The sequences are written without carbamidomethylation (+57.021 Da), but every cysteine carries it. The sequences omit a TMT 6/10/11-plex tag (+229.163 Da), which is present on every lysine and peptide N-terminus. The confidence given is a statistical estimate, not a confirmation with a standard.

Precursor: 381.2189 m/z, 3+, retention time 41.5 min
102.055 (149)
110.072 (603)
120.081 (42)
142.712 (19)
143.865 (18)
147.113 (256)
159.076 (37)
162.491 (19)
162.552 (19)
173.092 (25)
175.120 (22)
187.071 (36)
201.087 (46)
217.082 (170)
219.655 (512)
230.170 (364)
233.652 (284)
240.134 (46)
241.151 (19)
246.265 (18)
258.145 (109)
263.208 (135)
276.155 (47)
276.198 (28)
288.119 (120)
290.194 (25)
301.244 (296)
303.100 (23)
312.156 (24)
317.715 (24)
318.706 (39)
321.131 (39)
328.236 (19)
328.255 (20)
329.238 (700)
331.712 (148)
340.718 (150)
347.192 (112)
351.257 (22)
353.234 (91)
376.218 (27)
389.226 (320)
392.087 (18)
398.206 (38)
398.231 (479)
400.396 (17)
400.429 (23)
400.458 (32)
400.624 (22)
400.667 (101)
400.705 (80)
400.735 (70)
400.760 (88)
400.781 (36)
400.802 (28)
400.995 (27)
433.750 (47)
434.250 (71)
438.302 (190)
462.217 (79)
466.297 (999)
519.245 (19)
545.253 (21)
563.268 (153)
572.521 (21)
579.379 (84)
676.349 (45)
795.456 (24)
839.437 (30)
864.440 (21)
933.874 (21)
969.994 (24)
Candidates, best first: {"HVLDLCR": "unlikely, 30%"}
Precursor neutral mass: 1140.635 Da
Annotated peaks:
| m/z | ion |
|---|---|
| 110.072 | imm(H) |
| 175.120 | y1 |
| 230.170 | intact tag |
| 233.652 | b2 2+ |
| 290.194 | b3 2+ |
| 438.302 | a2 |
| 466.297 | b2 |
| 545.253 | y4-H2O |
| 563.268 | y4 |
| 579.379 | b3 |
| 676.349 | y5 |

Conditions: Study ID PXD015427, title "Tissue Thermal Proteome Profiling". The sample originates from Rattus norvegicus. Digest: trypsin. The fragmentation method was HCD, and the measurements were made on Q Exactive.